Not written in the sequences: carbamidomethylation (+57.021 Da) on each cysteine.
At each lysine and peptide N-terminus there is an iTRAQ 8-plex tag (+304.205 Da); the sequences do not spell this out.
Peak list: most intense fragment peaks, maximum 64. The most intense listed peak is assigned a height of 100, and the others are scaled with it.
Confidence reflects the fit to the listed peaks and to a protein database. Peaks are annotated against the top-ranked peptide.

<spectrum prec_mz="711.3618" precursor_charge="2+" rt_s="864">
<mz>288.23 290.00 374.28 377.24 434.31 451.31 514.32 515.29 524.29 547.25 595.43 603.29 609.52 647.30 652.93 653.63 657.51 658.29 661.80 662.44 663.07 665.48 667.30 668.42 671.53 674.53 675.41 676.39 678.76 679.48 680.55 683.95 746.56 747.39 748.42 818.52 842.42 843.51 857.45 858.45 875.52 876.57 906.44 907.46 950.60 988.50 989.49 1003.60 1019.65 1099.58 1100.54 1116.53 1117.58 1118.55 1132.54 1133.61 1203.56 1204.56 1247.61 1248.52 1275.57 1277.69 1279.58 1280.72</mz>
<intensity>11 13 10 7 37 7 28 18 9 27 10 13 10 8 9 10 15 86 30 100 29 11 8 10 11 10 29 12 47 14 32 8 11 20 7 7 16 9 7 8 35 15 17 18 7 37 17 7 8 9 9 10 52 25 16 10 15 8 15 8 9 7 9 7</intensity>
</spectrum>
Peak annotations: 374.28 y6^2; 434.31 b1; 547.25 y4; 647.30 a3; 658.29 y5-H2O or b3-NH3; 675.41 b3; 746.56 b4; 747.39 y6; 748.42 y6+i; 875.52 b5 or y7; 988.50 y8; 989.49 y8+i; 1003.60 b6; 1132.54 b7; 1133.61 b7+i; 1247.61 b8; 1248.52 b8+i
Putative peptide: ELQAEQEDR (0.99)
Molecular formula: C51[13C]7H96N17[15N]O23; Residues the ladder does not order: L2-Q3

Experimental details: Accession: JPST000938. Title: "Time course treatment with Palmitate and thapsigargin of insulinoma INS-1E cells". Sample organism: Rattus rattus. Recorded for this sample: material: INS-1E insulinoma cells; strain: INS-1E. Protease: trypsin. Spectra were recorded on LTQ Orbitrap Velos using CID fragmentation. Fragment masses are of low resolution, good to about 0.5 m/z.